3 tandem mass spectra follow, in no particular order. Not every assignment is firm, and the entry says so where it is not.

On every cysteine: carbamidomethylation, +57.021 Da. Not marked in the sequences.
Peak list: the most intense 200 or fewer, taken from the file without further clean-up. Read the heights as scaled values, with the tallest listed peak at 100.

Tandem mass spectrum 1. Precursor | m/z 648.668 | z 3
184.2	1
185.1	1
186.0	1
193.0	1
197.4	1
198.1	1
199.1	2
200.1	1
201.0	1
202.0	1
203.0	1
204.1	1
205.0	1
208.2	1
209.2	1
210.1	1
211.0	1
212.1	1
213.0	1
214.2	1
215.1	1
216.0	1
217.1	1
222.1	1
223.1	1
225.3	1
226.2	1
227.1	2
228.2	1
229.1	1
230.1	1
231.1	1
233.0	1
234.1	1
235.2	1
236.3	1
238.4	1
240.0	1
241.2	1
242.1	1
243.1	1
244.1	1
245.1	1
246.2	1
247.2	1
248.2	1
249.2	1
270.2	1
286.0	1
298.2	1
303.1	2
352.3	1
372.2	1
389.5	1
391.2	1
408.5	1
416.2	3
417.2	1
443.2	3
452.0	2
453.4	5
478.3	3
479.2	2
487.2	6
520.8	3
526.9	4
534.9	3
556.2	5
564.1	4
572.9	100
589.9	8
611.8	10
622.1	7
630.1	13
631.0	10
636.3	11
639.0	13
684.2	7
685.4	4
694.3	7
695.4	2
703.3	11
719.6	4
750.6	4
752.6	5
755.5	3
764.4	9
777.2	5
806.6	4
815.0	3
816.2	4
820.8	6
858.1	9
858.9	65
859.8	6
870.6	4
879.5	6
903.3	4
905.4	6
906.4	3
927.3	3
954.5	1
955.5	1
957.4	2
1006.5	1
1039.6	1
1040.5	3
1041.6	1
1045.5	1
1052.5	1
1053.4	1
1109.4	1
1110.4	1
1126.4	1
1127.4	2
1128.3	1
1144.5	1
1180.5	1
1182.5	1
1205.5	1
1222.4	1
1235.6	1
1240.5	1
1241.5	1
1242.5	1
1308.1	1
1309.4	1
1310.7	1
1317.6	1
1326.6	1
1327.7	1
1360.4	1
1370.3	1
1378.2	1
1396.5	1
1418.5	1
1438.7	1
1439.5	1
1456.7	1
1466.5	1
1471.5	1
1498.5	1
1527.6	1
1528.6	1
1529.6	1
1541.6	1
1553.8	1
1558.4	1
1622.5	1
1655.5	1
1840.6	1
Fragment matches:
416.2 y3
417.2 y3 isotope
487.2 y4
520.8 b9^2
556.2 b5
572.9 y10^2
611.8 b11-H2O^2
630.1 y11^2
684.2 b6
694.3 y12^2
703.3 y6
755.5 b14-H2O^2
764.4 b14^2
820.8 b15^2
870.6 y15-H2O^2
879.5 y15^2
903.3 y8
927.3 b8
1040.5 b9
1041.6 b9 isotope
1127.4 b10
1128.3 b10 isotope
Sequence: GQQEIQDQLSLSEALQR as its M+1 isotope
Probability correct: 0.90
Theoretical neutral mass: 1941.9756 Da

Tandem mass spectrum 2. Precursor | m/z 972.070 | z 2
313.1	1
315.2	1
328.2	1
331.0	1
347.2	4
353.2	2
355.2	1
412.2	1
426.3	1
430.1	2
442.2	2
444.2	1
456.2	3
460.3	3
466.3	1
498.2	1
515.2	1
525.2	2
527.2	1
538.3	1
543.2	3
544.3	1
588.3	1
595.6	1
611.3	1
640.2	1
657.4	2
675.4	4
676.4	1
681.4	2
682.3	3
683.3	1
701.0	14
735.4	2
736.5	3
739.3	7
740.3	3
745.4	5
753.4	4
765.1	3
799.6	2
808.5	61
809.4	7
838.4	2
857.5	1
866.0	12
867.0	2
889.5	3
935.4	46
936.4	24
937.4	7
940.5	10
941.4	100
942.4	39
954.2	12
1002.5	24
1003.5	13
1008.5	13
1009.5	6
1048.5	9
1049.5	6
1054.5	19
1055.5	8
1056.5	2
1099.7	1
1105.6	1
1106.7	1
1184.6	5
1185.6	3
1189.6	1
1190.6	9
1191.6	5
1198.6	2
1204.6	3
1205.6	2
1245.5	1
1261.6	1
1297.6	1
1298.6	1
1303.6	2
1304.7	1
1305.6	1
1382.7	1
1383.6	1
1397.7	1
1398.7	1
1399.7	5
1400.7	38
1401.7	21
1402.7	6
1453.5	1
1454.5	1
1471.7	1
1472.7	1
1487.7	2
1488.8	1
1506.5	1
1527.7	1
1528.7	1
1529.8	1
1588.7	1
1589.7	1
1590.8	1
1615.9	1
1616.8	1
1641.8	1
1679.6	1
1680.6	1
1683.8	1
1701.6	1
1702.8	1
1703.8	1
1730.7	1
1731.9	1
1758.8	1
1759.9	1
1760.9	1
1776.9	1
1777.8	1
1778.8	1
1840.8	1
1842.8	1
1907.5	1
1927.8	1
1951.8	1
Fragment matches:
525.2 b5-H2O
543.2 b5
544.3 b5 isotope
682.3 y6
683.3 y6 isotope
701.0 y13^2
736.5 b14^2
935.4 y8
936.4 y8 isotope
1008.5 b10
1009.5 b10 isotope
1400.7 y13
1401.7 y13 isotope
Sequence: LARAMAEHAGPRLPLVLK
Probability correct: 0.90
Theoretical neutral mass: 1942.1299 Da
Taxon: Homo sapiens

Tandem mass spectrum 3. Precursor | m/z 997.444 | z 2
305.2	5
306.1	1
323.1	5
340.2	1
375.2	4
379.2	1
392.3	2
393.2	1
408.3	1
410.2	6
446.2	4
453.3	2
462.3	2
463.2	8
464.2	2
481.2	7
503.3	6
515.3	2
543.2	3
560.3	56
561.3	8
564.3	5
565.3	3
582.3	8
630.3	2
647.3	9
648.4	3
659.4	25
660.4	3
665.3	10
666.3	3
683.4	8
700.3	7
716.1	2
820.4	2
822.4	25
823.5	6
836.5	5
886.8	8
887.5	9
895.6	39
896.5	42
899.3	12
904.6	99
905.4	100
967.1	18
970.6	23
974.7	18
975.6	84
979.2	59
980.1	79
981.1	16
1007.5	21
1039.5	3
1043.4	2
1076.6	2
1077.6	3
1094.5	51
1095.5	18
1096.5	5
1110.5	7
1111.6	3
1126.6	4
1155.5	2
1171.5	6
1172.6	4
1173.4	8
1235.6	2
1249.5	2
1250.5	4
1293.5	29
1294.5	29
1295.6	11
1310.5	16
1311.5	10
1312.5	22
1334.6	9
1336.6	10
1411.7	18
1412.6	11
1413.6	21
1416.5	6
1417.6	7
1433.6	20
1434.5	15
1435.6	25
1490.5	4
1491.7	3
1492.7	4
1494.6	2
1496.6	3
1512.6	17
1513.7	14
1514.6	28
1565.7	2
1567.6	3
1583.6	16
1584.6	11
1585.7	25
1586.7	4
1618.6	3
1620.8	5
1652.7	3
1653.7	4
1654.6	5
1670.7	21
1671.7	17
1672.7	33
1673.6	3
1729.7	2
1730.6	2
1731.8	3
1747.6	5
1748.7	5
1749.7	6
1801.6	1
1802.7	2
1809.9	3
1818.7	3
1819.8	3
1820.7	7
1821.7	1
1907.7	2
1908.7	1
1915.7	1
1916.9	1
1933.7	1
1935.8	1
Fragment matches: -
Sequence: none found

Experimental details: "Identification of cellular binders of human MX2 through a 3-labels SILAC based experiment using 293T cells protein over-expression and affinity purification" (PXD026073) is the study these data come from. The sample was obtained from Homo sapiens. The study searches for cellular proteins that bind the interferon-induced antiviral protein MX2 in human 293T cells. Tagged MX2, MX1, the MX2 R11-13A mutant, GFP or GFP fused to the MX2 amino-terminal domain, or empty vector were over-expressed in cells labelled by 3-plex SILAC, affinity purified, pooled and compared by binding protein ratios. SILAC-labelled 293T cells transfected with tagged constructs; streptavidin affinity purification; pooled samples on SDS-PAGE, in-gel trypsin digestion; nanoLC C18 reversed phase, Orbitrap Velos Pro, data-dependent Top20 CID. Digestion: trypsin. MS/MS acquired on LTQ Orbitrap Velos. Fragment masses are of low resolution, good to about 0.5 m/z.